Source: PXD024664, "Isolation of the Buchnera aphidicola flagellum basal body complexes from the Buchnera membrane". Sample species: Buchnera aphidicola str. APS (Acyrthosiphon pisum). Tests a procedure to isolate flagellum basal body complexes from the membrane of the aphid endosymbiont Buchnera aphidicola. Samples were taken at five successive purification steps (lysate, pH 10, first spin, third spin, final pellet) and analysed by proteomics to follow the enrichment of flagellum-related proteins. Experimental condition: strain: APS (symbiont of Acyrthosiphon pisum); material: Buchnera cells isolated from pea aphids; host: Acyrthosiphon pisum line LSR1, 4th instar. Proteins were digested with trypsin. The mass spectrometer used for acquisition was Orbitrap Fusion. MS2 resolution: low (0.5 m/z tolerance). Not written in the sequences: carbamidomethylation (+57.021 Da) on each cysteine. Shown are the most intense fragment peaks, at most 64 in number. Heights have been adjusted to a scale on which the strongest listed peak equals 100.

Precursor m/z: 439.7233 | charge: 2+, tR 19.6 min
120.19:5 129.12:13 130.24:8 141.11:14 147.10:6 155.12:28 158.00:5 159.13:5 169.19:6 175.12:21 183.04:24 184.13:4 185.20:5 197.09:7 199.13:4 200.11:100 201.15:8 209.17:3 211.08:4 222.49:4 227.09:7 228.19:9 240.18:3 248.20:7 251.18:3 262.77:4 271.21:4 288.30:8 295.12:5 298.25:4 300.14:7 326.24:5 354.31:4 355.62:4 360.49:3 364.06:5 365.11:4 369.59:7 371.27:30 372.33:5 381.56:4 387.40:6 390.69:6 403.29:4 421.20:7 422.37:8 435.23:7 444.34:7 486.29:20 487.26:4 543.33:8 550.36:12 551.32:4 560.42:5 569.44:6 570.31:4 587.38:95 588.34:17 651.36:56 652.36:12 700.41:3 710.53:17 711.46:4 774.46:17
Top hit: NITDM[+15.9949]IR
Estimated probability: 0.99
Modifications: oxidation on M5 | Molecular formula: C35H63N11O13S | Theoretical neutral mass: 877.4328 Da | Mass error: -0.8 ppm
What each peak is: y1 = 175.12 | a2 = 200.11 | b2-NH3 = 211.08 | b2 = 228.19 | y2-NH3 = 271.21 | y2 = 288.30 | y3 = 435.23 | b4 = 444.34 | y4 = 550.36 | y4+i = 551.32 | y5 = 651.36 | y5+i = 652.36